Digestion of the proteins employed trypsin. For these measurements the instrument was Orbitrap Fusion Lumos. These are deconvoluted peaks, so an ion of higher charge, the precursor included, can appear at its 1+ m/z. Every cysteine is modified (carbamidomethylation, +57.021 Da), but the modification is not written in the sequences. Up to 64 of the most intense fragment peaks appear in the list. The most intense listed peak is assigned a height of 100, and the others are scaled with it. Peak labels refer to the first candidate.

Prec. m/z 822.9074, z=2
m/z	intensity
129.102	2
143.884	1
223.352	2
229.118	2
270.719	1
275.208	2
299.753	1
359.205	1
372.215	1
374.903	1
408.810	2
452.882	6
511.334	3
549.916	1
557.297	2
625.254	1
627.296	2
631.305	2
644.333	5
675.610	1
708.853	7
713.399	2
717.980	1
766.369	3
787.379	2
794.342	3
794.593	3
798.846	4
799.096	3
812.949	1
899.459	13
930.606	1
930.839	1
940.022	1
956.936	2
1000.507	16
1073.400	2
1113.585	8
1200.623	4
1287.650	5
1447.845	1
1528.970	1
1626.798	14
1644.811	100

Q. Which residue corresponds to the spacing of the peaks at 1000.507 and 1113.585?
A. Taking the difference yields 113.078, in agreement with leucine or isoleucine (L/I), residue mass 113.084.

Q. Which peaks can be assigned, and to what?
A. 275.208 is y2; 511.334 is y4; 713.399 is y6; 899.459 is y8; 1000.507 is y9; 1113.585 is y10; 557.297 is y10²⁺; 1200.623 is y11; 1287.650 is y12; 644.333 is y12²⁺; 708.853 is y13²⁺; 766.369 is y14²⁺; 229.118 is b2; 129.102 is y1-H2O; 627.296 is b6-H2O; 1644.811 is parent

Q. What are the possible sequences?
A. IDESSLTGESDHVKK (secure, 99%)

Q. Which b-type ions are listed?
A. b2.

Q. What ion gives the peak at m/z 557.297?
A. That peak, m/z 557.297, is y10²⁺: the last 10 residues (LTGESDHVKK), charge 2+.

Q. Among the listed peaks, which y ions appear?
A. y2, y4, y6, y8, y9, y10, y11, y12, y13 and y14.

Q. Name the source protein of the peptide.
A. Plasma membrane calcium-transporting ATPase 4 (ATP2B4, P23634), residues 234 to 248 (shared; other genes: 1).